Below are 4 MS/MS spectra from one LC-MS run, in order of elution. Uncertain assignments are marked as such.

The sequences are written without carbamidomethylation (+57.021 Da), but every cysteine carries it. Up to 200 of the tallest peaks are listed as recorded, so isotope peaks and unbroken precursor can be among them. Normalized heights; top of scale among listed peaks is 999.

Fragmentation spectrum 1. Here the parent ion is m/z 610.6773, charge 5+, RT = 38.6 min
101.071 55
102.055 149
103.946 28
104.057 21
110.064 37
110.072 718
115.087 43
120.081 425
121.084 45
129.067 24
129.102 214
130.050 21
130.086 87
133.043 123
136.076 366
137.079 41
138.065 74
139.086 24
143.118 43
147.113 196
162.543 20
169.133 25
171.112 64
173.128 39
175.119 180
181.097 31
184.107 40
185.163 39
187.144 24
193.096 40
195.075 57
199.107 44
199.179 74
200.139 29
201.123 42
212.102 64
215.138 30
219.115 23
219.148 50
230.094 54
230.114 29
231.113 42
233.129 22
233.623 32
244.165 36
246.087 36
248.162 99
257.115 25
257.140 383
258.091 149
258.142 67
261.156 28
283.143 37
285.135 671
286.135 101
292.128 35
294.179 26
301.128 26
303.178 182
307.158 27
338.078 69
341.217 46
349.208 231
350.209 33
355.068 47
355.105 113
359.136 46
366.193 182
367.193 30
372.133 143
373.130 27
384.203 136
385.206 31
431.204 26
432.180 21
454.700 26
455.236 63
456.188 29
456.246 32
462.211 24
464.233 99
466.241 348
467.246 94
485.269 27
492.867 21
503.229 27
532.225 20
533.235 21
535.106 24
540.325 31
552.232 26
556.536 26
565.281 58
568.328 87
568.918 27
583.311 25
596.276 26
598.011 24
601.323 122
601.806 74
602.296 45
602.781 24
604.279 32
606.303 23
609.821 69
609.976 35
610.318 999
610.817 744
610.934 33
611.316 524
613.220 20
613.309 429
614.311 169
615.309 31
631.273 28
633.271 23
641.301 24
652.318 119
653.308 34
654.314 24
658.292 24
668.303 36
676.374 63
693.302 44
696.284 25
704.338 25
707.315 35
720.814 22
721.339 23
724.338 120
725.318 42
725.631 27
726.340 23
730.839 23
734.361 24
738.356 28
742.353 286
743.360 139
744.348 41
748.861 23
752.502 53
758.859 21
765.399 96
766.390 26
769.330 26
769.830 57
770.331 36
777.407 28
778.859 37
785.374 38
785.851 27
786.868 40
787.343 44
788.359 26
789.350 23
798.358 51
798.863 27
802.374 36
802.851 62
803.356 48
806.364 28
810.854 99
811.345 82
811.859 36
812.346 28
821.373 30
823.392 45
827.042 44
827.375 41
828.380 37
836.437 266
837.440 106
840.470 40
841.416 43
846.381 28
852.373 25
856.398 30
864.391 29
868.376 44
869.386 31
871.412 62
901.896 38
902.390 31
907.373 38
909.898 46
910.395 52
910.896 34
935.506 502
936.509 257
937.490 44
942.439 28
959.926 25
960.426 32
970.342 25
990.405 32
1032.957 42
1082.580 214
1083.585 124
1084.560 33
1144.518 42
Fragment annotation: 175.119 is y(1) +R, 303.178 is y(2) +Q, 466.241 is y(3) +Y, 233.623 is y(3)++, 613.309 is y(4) +F, 307.158 is y(4)++, 742.353 is y(5) +E, 841.416 is y(6) +V, 1144.518 is y(9) +SDT, 641.301 is y(10)++ +H, 738.356 is y(12)++ +PP, 786.868 is y(13)++ +P, 827.042 is y(20)+++, 212.102 is b(2) +NP, 372.133 is b(3) +C, 492.867 is b(12)+++, 787.343 is b(13)++ +P, 596.276 is y(4)-NH3, 724.338 is y(5)-H2O, 725.318 is y(5)-NH3, 195.075 is b(2)-NH3, 355.105 is b(3)-NH3, 552.232 is b(5)-H2O, 184.107 is a(2), 359.136 is int. CPT, 456.188 is int. PCPT, 101.071 is Q immonium, 102.055 is E immonium, 110.072 is H immonium, 120.081 is F immonium, 133.043 is C(cam) immonium, 136.076 is Y immonium, 121.084 is F immonium M+1, 137.079 is Y immonium M+1, 467.246 is y(3) M+1, 614.311 is y(4) M+1, 615.309 is y(4) M+2, 743.360 is y(5) M+1, 827.375 is y(20)+++ M+1
Best candidate: NPCPTPPYHHQM[Oxidation]PPPHSDTVEFYQR isolated at M+1, probability 98%
Formula: C135H190N38O40S2; Source protein: CCR4-NOT transcription complex subunit 3 (CNOT3, O75175); Residues the ladder does not order: N1-P2, P4-T5, P6-M12, S17-T19

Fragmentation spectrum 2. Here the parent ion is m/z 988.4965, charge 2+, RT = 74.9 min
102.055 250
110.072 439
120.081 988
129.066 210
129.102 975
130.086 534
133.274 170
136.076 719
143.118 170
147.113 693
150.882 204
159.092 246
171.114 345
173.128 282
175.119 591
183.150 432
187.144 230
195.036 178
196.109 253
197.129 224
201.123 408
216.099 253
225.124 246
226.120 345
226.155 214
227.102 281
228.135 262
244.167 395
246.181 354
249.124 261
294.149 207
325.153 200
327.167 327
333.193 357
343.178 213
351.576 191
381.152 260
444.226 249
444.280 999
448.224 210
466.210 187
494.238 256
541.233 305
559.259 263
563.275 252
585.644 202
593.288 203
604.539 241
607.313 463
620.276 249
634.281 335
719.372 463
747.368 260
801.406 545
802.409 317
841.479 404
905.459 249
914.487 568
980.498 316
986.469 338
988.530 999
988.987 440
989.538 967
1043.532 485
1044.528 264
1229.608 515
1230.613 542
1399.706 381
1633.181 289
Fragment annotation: 147.113 is y(1) +K, 246.181 is y(2) +V, 444.280 is y(4) +PT, 801.406 is y(7) +ENN, 914.487 is y(8) +I, 1043.532 is y(9) +E, 1229.608 is y(10) +W, 1399.706 is y(12) +GL, 333.193 is b(3) +KGF, 448.224 is b(4) +S[Formyl], 634.281 is b(6) +EG, 747.368 is b(7) +L, 129.102 is y(1)-H2O, 130.086 is y(1)-NH3, 559.259 is b(5)-H2O, 719.372 is a(7), 102.055 is E immonium, 120.081 is F immonium, 159.092 is W immonium, 802.409 is y(7) M+1, 1044.528 is y(9) M+1, 1230.613 is y(10) M+1
Best candidate: KGFS[Formyl]EGLWEIENNPTVK, probability 50% or [Formyl]-KGFSEGLWEIENNPTVK, probability 25% or K[Formyl]GFSEGLWEIENNPTVK, probability 10%
Too few site-determining ions to place the modification firmly.
Source protein: Hepatoma-derived growth factor (HDGF, P51858)

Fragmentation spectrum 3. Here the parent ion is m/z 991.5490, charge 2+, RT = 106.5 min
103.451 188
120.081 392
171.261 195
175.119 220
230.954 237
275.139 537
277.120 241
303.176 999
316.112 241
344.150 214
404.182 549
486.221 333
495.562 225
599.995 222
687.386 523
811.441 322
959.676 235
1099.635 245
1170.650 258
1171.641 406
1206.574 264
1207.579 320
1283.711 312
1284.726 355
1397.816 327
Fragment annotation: 175.119 is y(1) +R, 303.176 is y(2) +Q, 687.386 is y(6), 1171.641 is y(10), 1284.726 is y(11) +L, 1397.816 is y(12) +I, 486.221 is b(5), 811.441 is b(8) +VIL, 344.150 is int. VDE
Best candidate: AVDEAVILLQ[Deamidated]EIGVLDQR, probability 85%
Formula: C87H148N22O30; Source protein: ATP-dependent RNA helicase DHX30 (DHX30, Q7L2E3); Residues the ladder does not order: A1-A5, L9-I12, G13-D16

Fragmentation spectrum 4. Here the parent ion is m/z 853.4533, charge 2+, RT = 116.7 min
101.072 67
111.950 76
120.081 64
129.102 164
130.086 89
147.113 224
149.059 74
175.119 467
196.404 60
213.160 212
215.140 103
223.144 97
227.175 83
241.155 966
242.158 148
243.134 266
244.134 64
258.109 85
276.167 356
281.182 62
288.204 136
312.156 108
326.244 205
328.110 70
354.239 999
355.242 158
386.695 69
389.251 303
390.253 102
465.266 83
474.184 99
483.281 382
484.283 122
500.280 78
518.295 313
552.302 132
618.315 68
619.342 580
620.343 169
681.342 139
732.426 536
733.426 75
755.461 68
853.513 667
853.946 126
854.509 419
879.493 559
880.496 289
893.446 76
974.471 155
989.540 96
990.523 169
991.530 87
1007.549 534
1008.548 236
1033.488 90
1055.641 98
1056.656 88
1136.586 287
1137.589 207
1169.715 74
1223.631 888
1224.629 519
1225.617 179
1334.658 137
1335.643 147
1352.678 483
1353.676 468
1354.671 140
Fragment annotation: 175.119 is y(1) +R, 276.167 is y(2) +T, 389.251 is y(3) +L, 518.295 is y(4) +E, 619.342 is y(5) +T, 732.426 is y(6) +L, 879.493 is y(7) +F, 1007.549 is y(8) +Q, 1136.586 is y(9) +E, 1223.631 is y(10) +S, 1352.678 is y(11) +E, 241.155 is b(2) +[Formyl]-VL, 354.239 is b(3) +L, 483.281 is b(4) +E, 500.280 is y(4)-H2O, 989.540 is y(8)-H2O, 990.523 is y(8)-NH3, 1334.658 is y(11)-H2O, 1335.643 is y(11)-NH3, 223.144 is b(2)-H2O, 465.266 is b(4)-H2O, 552.302 is b(5)-H2O, 681.342 is b(6)-H2O, 213.160 is a(2), 326.244 is a(3), 215.140 is int. LT, 227.175 is int. LL, 243.134 is int. LE, 258.109 is int. EQ, 474.184 is int. ESEQ, 101.072 is Q immonium, 120.081 is F immonium, 242.158 is b(2) M+1, 244.134 is int. LE M+1, 355.242 is b(3) M+1, 390.253 is y(3) M+1, 484.283 is b(4) M+1, 620.343 is y(5) M+1, 733.426 is y(6) M+1, 880.496 is y(7) M+1, 991.530 is y(8)-NH3 M+1, 1008.548 is y(8) M+1, 1137.589 is y(9) M+1, 1224.629 is y(10) M+1, 1353.676 is y(11) M+1, 1354.671 is y(11) M+2
Best candidate: [Formyl]-VLLESEQFLTELTR, probability 90%
Formula: C76H124N18O26; Source protein: Signal recognition particle 14 kDa protein (SRP14, P37108); Residues the ladder does not order: V1-L2

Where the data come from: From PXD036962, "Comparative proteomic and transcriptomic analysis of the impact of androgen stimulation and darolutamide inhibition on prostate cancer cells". Sampled organism(s): Homo sapiens. Recorded for this sample: strain: VCaP; material: prostate cancer cell line. The digesting enzyme was trypsin. Peptides were fragmented with HCD and the spectra were recorded on Q Exactive Plus.